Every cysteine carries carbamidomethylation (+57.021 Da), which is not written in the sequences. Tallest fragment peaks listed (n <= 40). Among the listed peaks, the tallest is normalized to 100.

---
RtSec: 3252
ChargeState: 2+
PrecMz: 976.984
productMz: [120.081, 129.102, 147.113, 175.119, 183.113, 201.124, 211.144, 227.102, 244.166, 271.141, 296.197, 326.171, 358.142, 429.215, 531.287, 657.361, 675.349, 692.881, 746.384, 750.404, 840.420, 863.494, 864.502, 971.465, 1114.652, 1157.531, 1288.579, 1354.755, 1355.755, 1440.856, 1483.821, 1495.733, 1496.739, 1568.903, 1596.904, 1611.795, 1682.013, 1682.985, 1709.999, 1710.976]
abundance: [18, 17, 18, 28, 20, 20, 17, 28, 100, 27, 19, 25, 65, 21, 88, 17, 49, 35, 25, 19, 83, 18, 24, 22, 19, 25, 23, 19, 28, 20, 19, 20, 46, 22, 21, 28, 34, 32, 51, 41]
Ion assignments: 175.119 y1+ +R | 531.287 y5+ | 840.420 y8+ +PPD | 971.465 y9+ +M | 1157.531 y10+ +W | 1288.579 y11+ +M | 1611.795 y14+ +PLL | 271.141 b3+ +AAQ | 1496.739 y13-H2O+
Shortlist: {"AAQAPLLMWMPPDPTTGR": "probable"}
Matched intensity: 30%; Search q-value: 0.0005; Precursor neutral mass: 1951.953 Da; Stretches of unproven order: A1-Q3, P5-L7, P11-D13, P14-G17
Probable second peptide in the scan: MPEVPGFYWVAPCISAK, charge 2, m/z 976.47; its peaks: 147.113 y1+ | 358.142 b3+ | 675.349 y6+ | 746.384 y7+ | 1495.733 y13+

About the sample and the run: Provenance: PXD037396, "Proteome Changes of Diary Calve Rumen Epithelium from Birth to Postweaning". In terms of species, the sample is from Bos taurus. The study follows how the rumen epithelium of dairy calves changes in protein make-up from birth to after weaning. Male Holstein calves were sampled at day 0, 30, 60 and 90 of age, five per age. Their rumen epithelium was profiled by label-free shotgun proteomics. The sample: strain: Holstein; material: rumen epithelium. Digestion enzyme: trypsin. Acquisition details: instrument Q Exactive HF, fragmentation HCD.